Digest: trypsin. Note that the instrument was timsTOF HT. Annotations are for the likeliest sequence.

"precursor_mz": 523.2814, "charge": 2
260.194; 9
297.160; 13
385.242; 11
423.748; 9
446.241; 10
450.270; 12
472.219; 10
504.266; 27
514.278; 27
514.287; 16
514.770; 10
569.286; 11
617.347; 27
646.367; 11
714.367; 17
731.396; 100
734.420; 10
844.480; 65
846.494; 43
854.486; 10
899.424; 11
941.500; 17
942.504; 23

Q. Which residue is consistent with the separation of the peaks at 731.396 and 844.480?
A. The gap is 113.084, which matches leucine or isoleucine (L/I), residue mass 113.084.

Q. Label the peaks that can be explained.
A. 260.194 y2 | 297.160 b3-H2O | 504.266 y4 | 514.278 precursor-H2O²⁺ | 514.770 precursor-NH3²⁺ | 617.347 y5 | 714.367 y6-NH3 | 731.396 y6 | 844.480 y7

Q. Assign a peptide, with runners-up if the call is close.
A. NSLNLEDLK
Assignment confidence: confident